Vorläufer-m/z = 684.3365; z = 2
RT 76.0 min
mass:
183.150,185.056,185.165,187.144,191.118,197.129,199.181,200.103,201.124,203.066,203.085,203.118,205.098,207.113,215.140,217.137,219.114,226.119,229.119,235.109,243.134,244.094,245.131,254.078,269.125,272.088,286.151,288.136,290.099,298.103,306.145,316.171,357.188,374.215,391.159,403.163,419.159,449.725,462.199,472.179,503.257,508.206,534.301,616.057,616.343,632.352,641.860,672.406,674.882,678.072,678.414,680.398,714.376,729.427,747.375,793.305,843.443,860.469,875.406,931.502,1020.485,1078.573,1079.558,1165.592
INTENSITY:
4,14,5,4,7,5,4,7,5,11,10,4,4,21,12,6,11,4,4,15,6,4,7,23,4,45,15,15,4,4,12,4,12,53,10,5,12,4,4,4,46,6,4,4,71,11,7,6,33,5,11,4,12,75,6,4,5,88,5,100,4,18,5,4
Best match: DSSFAMLLEAQR - very strong
Error: +2.4 ppm; Explained intensity: 76%; Bonds covered: 8 of 11; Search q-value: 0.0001; Order taken from the database: D1-S2, A10-R12
Fragment annotation: b2-18 185.056, internal FA-28 191.118, internal AQ 200.103, b2 203.066, internal AM 203.085, internal SF-28 207.113, internal LE-28 215.140, internal ML-28 217.137, internal FA 219.114, internal SF 235.109, internal LE 243.134, internal ML 245.131, b3-18 272.088, y2-17 286.151, internal SFA-18 288.136, b3 290.099, internal SFA 306.145, internal AML 316.171, y3-17 357.188, y3 374.215, b4-18 419.159, y4 503.257, b5 508.206, y5 616.343, y6 729.427, y7-17 843.443, y7 860.469, y8 931.502, y9 1078.573, y10 1165.592

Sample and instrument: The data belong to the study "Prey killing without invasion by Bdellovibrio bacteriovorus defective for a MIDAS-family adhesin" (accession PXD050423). Conditions of this sample: organism: Escherichia coli prey with Bdellovibrio bacteriovorus predator; strain: B. bacteriovorus HD100 Δbd0875 on E. coli S17-1; material: empty bdelloplasts enriched by Percoll gradient; genotype: predator deletion of bd0875 (MIDAS adhesin). The proteins underwent trypsin digestion. Measured on Q Exactive (HCD).